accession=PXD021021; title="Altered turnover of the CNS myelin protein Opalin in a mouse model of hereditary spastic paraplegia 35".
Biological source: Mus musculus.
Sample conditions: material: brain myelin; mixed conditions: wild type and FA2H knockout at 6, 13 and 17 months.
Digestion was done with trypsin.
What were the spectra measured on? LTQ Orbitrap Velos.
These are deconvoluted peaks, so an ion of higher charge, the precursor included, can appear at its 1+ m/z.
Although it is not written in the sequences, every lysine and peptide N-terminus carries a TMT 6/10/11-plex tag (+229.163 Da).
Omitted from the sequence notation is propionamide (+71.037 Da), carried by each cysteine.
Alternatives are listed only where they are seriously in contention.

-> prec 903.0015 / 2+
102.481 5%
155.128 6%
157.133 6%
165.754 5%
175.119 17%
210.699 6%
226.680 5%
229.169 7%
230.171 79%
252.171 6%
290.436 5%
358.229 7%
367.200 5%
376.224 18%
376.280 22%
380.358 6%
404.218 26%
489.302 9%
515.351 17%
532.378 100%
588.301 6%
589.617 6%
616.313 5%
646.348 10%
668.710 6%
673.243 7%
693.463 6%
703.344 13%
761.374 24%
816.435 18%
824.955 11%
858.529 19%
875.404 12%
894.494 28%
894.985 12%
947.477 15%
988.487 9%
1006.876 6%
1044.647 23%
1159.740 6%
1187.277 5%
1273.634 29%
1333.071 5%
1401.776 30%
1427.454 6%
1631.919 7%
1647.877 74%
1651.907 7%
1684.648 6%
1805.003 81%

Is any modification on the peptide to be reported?
Nope.

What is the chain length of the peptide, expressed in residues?
Number of residues: 11.

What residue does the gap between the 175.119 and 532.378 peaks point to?
Spacing 357.259 -> lysine (K) with a TMT 6/10/11-plex tag, residue mass 357.258.

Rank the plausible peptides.
CLEDNLGIDKR
Certainty: near certain
Alternative assignments: none

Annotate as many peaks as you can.
175.12 (y1) | 532.38 (y2) | 1044.65 (y7) | 1401.78 (y10) | 404.22 (b1) | 646.35 (b3) | 761.37 (b4) | 875.40 (b5) | 988.49 (b6) | 1273.63 (b9) | 515.35 (y2-NH3) | 376.22 (a1) | 489.30 (a2) | 894.49 (precursor-NH3^2) | 1805.00 (precursor) | 230.17 (intact tag)